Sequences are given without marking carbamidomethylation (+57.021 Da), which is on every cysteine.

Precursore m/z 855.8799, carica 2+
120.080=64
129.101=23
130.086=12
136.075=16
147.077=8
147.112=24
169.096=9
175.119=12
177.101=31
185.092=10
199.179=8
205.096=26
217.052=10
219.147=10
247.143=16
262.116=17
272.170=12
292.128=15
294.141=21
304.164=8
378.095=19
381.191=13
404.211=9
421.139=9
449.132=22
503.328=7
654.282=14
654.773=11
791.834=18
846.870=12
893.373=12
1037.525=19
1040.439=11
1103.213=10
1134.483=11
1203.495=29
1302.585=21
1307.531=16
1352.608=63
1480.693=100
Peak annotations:
y1 +K 147.112
y4 +AAD 404.211
y8 893.373
y9 +F 1040.439
y10 +Y 1203.495
y11 +V 1302.585
b2 +GF 205.096
b3 +G 262.116
b11 1307.531
b11^2 654.282
y1-H2O 129.101
y1-NH3 130.086
a2 177.101
precursor-H2O^2 846.870
internal FV-CO 219.147
internal FV 247.143
internal GFV 304.164
immonium F 120.080
immonium Y 136.075
Matches:
#1 GFGFVYFQSHDAADK and a sodium ion in place of a proton (+21.982 Da), position not fixed by the fragments (probable, 90%)
Measured neutral mass: 1709.745 Da

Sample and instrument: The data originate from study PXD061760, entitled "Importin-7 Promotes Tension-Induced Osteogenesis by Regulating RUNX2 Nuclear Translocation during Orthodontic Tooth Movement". The sample originates from Rattus norvegicus. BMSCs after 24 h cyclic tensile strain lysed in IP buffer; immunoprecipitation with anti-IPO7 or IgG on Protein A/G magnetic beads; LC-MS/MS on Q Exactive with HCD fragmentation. Recorded for this sample: material: bone marrow mesenchymal stem cells (lysate); pull-down: anti-IPO7 antibody; extract: immunoprecipitate. Digestion was done with trypsin. Which instrument? Q Exactive. Peaks come from MaxQuant's processed lists, in which most multiply charged fragments are given as 1+.